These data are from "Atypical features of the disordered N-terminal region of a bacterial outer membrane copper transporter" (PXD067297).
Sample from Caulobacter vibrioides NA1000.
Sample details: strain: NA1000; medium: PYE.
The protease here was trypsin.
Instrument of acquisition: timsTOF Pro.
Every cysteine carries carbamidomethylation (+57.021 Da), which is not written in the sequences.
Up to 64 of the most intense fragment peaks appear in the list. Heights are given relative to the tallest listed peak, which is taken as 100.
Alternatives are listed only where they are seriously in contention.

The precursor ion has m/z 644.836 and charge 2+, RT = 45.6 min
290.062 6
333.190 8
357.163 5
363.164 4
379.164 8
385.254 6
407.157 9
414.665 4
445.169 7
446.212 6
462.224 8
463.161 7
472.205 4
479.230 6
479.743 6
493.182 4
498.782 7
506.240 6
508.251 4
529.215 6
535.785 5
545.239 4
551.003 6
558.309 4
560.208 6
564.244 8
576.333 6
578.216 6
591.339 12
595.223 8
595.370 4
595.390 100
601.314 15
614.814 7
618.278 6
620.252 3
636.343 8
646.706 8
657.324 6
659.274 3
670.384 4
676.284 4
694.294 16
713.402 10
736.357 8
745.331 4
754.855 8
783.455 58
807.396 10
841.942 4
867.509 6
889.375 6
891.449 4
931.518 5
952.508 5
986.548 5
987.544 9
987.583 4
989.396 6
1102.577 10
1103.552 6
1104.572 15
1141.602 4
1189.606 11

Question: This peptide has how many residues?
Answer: The peptide is 12 residues long.

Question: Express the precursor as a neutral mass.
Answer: M = (m/z − 1.00728) × 2 = 1287.657 Da.

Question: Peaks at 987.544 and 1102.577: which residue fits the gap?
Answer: Taking the difference yields 115.033, in agreement with aspartate (D), residue mass 115.027.

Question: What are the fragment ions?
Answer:
y3 +PIR	385.254
y5 +PL	595.390
y7 +GM	783.455
y9 +GF	987.544
y10 +D	1102.577
y11 +S	1189.606
b7	694.294
b6-H2O	545.239
b7-H2O	676.284
int SDGF	407.157

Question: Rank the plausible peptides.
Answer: VSDGFGMPLPIR (confidence 0.99)

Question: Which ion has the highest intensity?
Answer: It is y5 at m/z 595.390: the last 5 residues (PLPIR), charge 1+.

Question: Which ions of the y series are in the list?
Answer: y3, y5, y7, y9, y10 and y11.